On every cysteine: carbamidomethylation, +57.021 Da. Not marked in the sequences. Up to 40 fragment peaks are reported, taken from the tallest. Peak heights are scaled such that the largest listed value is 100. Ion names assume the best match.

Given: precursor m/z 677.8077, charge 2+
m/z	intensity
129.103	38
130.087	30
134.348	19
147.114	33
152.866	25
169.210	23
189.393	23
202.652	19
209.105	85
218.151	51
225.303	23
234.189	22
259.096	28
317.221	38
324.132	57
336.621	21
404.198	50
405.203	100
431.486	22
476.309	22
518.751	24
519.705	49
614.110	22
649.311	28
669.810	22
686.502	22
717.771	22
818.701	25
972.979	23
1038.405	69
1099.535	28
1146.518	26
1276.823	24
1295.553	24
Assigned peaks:
ion	m/z
y1 +K	147.114
y2 +A	218.151
y3 +V	317.221
y10	1146.518
b2 +AH	209.105
b3 +D	324.132
b9	1038.405
b9++	519.705
y1-H2O	129.103
y1-NH3	130.087
Leading candidate: AHDTHEMTDVAK
Est. probability: 0.90
Molecular formula: C55H87N17O21S
Share of listed intensity explained: 42%
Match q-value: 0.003
Species: Trichoplusia ni
Observed mass: 1353.601 Da

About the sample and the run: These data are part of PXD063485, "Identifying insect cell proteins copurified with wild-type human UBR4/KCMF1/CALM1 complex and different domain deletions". Biological source: Trichoplusia ni. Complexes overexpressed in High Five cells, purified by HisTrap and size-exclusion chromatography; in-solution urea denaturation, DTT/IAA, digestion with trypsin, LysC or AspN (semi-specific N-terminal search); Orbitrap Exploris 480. The sample: strain: High Five cells; material: purified recombinant human UBR4/KCMF1/CALM1 complex with copurified insect proteins; extract: HisTrap affinity and size-exclusion purification. Peptides were produced with trypsin as the protease. Spectra were recorded on Orbitrap Exploris 480 using HCD fragmentation.